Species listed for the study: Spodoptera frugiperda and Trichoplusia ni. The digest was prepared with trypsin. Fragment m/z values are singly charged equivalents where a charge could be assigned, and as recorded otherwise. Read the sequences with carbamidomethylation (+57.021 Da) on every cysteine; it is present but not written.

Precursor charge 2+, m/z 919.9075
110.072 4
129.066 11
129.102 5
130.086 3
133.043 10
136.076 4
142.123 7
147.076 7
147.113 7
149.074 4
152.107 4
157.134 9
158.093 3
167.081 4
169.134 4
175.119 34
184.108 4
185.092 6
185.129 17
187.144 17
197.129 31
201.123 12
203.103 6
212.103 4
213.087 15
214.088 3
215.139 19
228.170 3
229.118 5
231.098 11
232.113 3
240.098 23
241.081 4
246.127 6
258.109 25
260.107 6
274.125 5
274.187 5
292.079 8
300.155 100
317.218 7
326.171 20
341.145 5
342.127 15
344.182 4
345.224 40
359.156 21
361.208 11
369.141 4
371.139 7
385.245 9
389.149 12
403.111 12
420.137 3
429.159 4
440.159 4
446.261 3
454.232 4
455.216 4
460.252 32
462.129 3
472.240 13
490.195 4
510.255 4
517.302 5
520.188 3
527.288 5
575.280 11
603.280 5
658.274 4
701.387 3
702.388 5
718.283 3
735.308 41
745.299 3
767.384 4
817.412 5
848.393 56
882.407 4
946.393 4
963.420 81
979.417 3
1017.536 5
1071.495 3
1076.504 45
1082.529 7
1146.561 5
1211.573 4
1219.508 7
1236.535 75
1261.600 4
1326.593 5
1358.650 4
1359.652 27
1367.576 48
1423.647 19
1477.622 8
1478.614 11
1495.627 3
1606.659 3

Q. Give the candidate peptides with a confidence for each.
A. LTEQMCIDICDDAVR
Certainty: 99%

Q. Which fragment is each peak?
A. immonium C(cam) at 133.04, y1-NH3 at 158.09, y1 at 175.12, a2 at 187.14, b2-H2O at 197.13, internal-ID-CO at 201.12, internal-TE-CO at 203.10, internal-TE-H2O at 213.09, b2 at 215.14, internal-ID at 229.12, internal-TE at 231.10, internal-QM-CO at 232.11, internal-EQ-H2O at 240.10, internal-EQ at 258.11, internal-QM at 260.11, y2 at 274.19, internal-MC at 292.08, b3-H2O at 326.17, internal-TEQ-H2O at 341.15, b3 at 344.18, y3 at 345.22, internal-TEQ at 359.16, internal-EQM-H2O at 371.14, internal-EQM at 389.15, internal-QMC at 420.14, b4-H2O at 454.23, b4-NH3 at 455.22, y4 at 460.25, internal-CDDA at 462.13, b4 at 472.24, internal-TEQM at 490.20, internal-MCID at 520.19, y5 at 575.28, b5 at 603.28, y6-NH3 at 718.28, y6 at 735.31, b6-H2O at 745.30, y7 at 848.39, y8-NH3 at 946.39, y8 at 963.42, y9 at 1076.50, y10-NH3 at 1219.51, y10 at 1236.54, y11 at 1367.58, y12-H2O at 1477.62, y12-NH3 at 1478.61, y12 at 1495.63, y13-H2O at 1606.66

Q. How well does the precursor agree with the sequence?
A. The expected m/z is 919.9077, making the error -0.2 ppm.

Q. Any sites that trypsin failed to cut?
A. No missed sites.

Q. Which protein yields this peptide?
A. ATPase family AAA domain-containing protein 3A homolog (LOC118262575, A0A9R0CUQ8, Spodoptera frugiperda), residues 547 to 561; it is shared, with other genes numbering 2.